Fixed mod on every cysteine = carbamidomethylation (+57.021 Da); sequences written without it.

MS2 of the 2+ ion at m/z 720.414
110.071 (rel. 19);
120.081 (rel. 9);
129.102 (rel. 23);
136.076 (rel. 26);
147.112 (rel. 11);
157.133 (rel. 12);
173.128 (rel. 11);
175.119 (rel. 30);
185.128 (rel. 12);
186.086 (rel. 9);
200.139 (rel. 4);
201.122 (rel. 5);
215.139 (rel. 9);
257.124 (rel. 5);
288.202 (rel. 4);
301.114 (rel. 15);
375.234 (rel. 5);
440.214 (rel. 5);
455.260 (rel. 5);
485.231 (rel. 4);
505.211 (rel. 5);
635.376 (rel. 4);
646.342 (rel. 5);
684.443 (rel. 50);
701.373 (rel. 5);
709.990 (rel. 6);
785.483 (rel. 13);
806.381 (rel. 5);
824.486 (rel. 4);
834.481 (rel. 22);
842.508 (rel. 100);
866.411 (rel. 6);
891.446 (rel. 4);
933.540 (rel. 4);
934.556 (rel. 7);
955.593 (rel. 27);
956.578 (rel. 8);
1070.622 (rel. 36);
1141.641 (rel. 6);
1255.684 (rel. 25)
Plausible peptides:
1. IAGGADLGTPIVVTR (prob. 0.99)
Modifications: none | Intensity explained: 66% | Bonds covered: 9 of 14 | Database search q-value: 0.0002 | Protein match: PDZ and LIM domain protein 3 isoform X1 (LOC726668, A0A7M7SQV0) | Position in protein: 24-38 | Species: Apis mellifera | Measured neutral mass: 1438.813 Da | Order taken from the database: I1-A2, P10-V12, V13-T14
Assigned peaks:
- 157.133: a2
- 173.128: int. VT-CO
- 175.119: y1
- 185.128: b2
- 186.086: int. AGG
- 201.122: int. VT
- 257.124: int. AGGA
- 301.114: int. GGAD
- 375.234: y3
- 485.231: b6
- 684.443: y6
- 785.483: y7
- 824.486: y8-H2O
- 842.508: y8
- 955.593: y9
- 1070.622: y10
- 1141.641: y11
- 1255.684: y13

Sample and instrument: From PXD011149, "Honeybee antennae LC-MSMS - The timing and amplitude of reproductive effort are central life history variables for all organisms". The specimen is from Apis mellifera. Enzymatic digestion was performed using trypsin. MS used: Q Exactive.